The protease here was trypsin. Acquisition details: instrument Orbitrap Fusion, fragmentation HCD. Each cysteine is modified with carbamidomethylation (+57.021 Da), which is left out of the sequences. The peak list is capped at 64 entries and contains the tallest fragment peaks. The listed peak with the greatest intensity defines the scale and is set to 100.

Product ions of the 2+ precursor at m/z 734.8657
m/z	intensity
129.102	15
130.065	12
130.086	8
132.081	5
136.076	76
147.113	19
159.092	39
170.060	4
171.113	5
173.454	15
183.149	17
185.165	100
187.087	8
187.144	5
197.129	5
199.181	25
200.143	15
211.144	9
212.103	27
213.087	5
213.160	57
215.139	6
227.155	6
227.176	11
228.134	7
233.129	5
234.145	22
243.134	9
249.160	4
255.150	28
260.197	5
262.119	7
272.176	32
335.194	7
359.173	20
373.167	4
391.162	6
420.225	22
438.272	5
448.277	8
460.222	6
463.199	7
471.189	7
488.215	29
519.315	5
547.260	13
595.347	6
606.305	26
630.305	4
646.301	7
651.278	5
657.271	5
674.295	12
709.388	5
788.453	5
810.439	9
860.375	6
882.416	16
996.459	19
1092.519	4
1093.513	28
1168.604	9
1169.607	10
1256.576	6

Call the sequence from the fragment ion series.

With a charge of 2+, the precursor at m/z 734.8657 amounts to 1467.717 Da as a neutral molecule.

y series read C-terminus first; origin at water plus a proton (19.018):
y1 147.113: +128.095 = K
y2 234.145: +87.032 = S
y3 420.225: +186.080 = W
y4 606.305: +186.080 = W
y6 882.416: +276.111 = tentatively E + F, order unknown
y7 996.459: +114.043 = N
y8 1093.513: +97.054 = P
y9 1256.576: +163.063 = Y
From the last y ion to the whole peptide (MH+): 212.15 = tentatively L/I + V, order unknown

Sequence with mass gaps: <gap 212.15>YPN<gap 276.111>WWSK.

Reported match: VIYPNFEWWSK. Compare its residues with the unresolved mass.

The gap of 212.15 is VI, calculated 212.152.
The gap of 276.111 is FE, calculated 276.111.
The peptide's calculated mass is 1467.719 Da.

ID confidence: 99%
Fragment assignments:
a2: 185.165
imm(Y): 136.076
b2: 213.160
imm(W): 159.092
internal PNFE: 488.215
y8: 1093.513
internal PN: 212.103
y4: 606.305
y2: 234.145
y3: 420.225
y5-H2O++: 359.173
y1: 147.113
y7: 996.459
y6: 882.416
y1-H2O: 129.102
y8++: 547.260
internal PNFEW: 674.295
y1-NH3: 130.086
internal NF: 262.119
internal FEW: 463.199
y9: 1256.576
internal PNFEWW: 860.375
internal NFE: 391.162
internal WW: 373.167